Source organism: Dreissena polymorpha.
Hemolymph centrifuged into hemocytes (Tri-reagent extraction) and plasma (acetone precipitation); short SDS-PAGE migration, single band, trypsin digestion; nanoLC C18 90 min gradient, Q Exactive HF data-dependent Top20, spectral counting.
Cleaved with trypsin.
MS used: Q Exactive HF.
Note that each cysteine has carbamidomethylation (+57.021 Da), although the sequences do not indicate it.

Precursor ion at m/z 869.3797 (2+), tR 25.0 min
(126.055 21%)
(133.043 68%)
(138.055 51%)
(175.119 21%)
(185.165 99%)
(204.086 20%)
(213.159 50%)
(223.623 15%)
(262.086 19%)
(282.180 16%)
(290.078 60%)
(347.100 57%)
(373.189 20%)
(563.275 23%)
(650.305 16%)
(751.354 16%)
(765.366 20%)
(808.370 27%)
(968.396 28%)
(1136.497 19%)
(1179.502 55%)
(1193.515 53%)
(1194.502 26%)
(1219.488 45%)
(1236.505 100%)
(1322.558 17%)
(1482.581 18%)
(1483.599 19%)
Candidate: VICEGPNCGTSGCK(carb)R
P(correct): 90%
Calculated mass: 1736.7393 Da
Precursor mass error: +3.2 ppm
Explained intensity: 70%
Bond coverage: 10 of 14
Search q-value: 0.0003
Source protein: Uncharacterized protein (DPMN_031324, A0A9D4RH80)
Location: 2172-2186
Precursor neutral mass: 1736.745 Da
Peaks accounted for:
(126.055 21%) none
(133.043 68%) imm C(cam)
(138.055 51%) none
(175.119 21%) y1
(185.165 99%) a2
(204.086 20%) none
(213.159 50%) b2
(223.623 15%) none
(262.086 19%) internal CE-CO
(282.180 16%) none
(290.078 60%) internal CE
(347.100 57%) internal CEG
(373.189 20%) b3
(563.275 23%) y4
(650.305 16%) y5
(751.354 16%) y6
(765.366 20%) none
(808.370 27%) y7
(968.396 28%) y8
(1136.497 19%) none
(1179.502 55%) y10
(1193.515 53%) none
(1194.502 26%) none
(1219.488 45%) y11-NH3
(1236.505 100%) y11
(1322.558 17%) none
(1482.581 18%) none
(1483.599 19%) none